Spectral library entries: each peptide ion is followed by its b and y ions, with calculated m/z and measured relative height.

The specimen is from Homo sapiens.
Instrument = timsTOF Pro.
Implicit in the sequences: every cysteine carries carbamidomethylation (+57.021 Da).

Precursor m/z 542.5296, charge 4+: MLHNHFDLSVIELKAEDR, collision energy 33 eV
419.1885 (rel. int. 100) y3
490.2256 (rel. int. 91) y4
548.2557 (rel. int. 77) b9^2+
895.3879 (rel. int. 75) b7
618.3206 (rel. int. 65) y5
731.4046 (rel. int. 54) y6
317.1499 (rel. int. 53) b5^2+
580.3195 (rel. int. 50) y10^2+
973.5313 (rel. int. 50) y8
860.4472 (rel. int. 43) y7
633.2926 (rel. int. 38) b5

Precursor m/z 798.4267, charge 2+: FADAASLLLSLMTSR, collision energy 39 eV
694.3552 (rel. int. 100) y6
920.5234 (rel. int. 73) y8
676.3301 (rel. int. 51) b7
807.4393 (rel. int. 47) y7
789.4141 (rel. int. 45) b8
494.2391 (rel. int. 44) y4
334.1397 (rel. int. 39) b3
1377.7406 (rel. int. 38) y13
607.3232 (rel. int. 37) y5
1120.6394 (rel. int. 34) y10
563.2460 (rel. int. 32) b6
476.2140 (rel. int. 30) b5
1102.6143 (rel. int. 28) b11
1033.6074 (rel. int. 27) y9
1191.6765 (rel. int. 25) y11
902.4982 (rel. int. 13) b9

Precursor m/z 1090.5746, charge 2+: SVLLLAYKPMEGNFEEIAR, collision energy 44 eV
413.2758 (rel. int. 100) b4
300.1918 (rel. int. 73) b3
935.4581 (rel. int. 67) y8
888.5553 (rel. int. 61) b8
526.3599 (rel. int. 53) b5
1064.5007 (rel. int. 51) y9
597.3970 (rel. int. 40) b6
1292.5940 (rel. int. 36) y11
1420.6890 (rel. int. 31) y12

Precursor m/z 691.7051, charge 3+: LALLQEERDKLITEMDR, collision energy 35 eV
944.9935 (rel. int. 100) y15^2+
764.3607 (rel. int. 86) y6
888.4515 (rel. int. 76) y14^2+
651.2767 (rel. int. 75) y5
949.9982 (rel. int. 72) b16^2+
877.4448 (rel. int. 69) y7
831.9094 (rel. int. 63) y13^2+
550.2289 (rel. int. 61) y4
767.8801 (rel. int. 56) y12^2+
477.2744 (rel. int. 54) b8^2+
1068.5684 (rel. int. 54) b9
411.2966 (rel. int. 53) b4
980.5120 (rel. int. 53) y16^2+
1196.6633 (rel. int. 52) b10

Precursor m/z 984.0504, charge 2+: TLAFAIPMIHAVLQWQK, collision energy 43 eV
286.1761 (rel. int. 100) b3
1122.6418 (rel. int. 87) y9
617.3657 (rel. int. 77) b6
504.2816 (rel. int. 65) b5
589.3093 (rel. int. 56) y4
1350.7351 (rel. int. 38) y11
433.2445 (rel. int. 38) b4
958.5430 (rel. int. 38) b9
1095.6019 (rel. int. 36) b10
1009.5578 (rel. int. 18) y8
461.2507 (rel. int. 17) y3

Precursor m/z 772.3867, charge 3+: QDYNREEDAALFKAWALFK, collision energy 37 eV
432.2605 (rel. int. 100) y7^2+
633.3739 (rel. int. 98) y11^2+
294.1812 (rel. int. 90) y2
596.7469 (rel. int. 88) b10^2+
919.4288 (rel. int. 75) b15^2+
561.2283 (rel. int. 71) b9^2+
1011.4894 (rel. int. 69) b17^2+
735.4188 (rel. int. 68) y6
562.3368 (rel. int. 67) y9^2+
664.3817 (rel. int. 62) y5
1192.4866 (rel. int. 61) b10
1010.5822 (rel. int. 51) y8
1050.4124 (rel. int. 48) b8
806.3428 (rel. int. 39) b6
863.5138 (rel. int. 38) y7
478.3024 (rel. int. 36) y4

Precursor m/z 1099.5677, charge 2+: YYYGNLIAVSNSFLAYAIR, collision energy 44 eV
887.4298 (rel. int. 100) b7
774.3457 (rel. int. 77) b6
1141.6000 (rel. int. 64) y10
1057.5353 (rel. int. 60) b9
661.2617 (rel. int. 56) b5
593.3406 (rel. int. 53) y5
1311.7056 (rel. int. 49) y12
958.4669 (rel. int. 40) b8
327.1339 (rel. int. 39) b2
490.1973 (rel. int. 36) b3
359.2401 (rel. int. 35) y3
940.5251 (rel. int. 34) y8
1144.5674 (rel. int. 33) b10
1240.6685 (rel. int. 29) y11
1424.7897 (rel. int. 26) y13
522.3035 (rel. int. 25) y4
853.4930 (rel. int. 23) y7
706.4246 (rel. int. 20) y6
1605.7948 (rel. int. 19) b14
1054.5680 (rel. int. 16) y9
1676.8319 (rel. int. 5) b15

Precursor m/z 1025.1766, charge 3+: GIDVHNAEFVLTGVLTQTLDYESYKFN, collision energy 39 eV
677.3435 (rel. int. 100) b13^2+
492.2327 (rel. int. 87) b9^2+
889.4358 (rel. int. 86) y15^2+
1184.0914 (rel. int. 83) y20^2+
280.1292 (rel. int. 81) y2
948.4967 (rel. int. 79) b18^2+
648.8328 (rel. int. 78) b12^2+
704.3250 (rel. int. 64) y11^2+
783.4197 (rel. int. 63) b15^2+
726.8777 (rel. int. 62) b14^2+
939.9597 (rel. int. 62) y16^2+
1276.6313 (rel. int. 61) y22^2+
522.2671 (rel. int. 58) b5
897.9729 (rel. int. 57) b17^2+
1353.6797 (rel. int. 53) b13
1082.5265 (rel. int. 49) b10
1065.4524 (rel. int. 48) y8
571.2875 (rel. int. 48) y4
836.3897 (rel. int. 48) b8
1062.5522 (rel. int. 45) b20^2+
950.4254 (rel. int. 40) y7
658.3195 (rel. int. 38) y5
408.2242 (rel. int. 25) y3
787.3621 (rel. int. 22) y6
1407.6427 (rel. int. 19) y11
1452.7482 (rel. int. 7) b14